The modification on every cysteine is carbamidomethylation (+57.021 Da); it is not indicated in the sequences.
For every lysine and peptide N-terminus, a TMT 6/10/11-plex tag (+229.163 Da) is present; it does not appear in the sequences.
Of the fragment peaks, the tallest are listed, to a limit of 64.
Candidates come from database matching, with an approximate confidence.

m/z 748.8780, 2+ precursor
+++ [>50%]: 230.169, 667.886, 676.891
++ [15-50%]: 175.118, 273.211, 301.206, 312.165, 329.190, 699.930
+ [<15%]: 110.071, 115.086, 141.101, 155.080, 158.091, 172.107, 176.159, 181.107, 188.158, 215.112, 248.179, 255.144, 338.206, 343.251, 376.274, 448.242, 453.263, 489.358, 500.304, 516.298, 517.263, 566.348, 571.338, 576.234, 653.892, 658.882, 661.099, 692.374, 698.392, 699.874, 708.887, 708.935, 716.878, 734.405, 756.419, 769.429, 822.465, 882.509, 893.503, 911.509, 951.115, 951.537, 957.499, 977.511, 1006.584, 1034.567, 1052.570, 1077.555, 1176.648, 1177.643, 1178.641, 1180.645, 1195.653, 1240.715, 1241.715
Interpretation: AM(ox)S(ph)LAGAGALPGR
Chance of being right: 0.99
Formula: C57[13C]4H107N17[15N]O21PS
Monoisotopic mass: 1495.7421 Da
Matched intensity: 33%
Bond coverage: 7 of 12
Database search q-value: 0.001
Taxon: Chlamydomonas reinhardtii
Neutral mass: 1495.741 Da
Explained peaks: 230.17 [cleaved tag] | 175.12 [y1] | 301.21 [b1] | 312.17 [y3-NH3] | 329.19 [y3] | 273.21 [a1] | 769.43 [y9] | 698.39 [y8] | 951.54 [y11-H3PO4] | 882.51 [y10] | 716.88 [prec-CH4SO²⁺] | 158.09 [y1-NH3] | 957.50 [b9-H3PO4] | 448.24 [b2] | 215.11 [y2-NH3] | 517.26 [b3-H3PO4]

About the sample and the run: The material is from Chlamydomonas reinhardtii. Experimental condition: method: TMT 6-plex, Q Exactive Plus. The protein sample was treated with trypsin for digestion. Peptides were fragmented with HCD.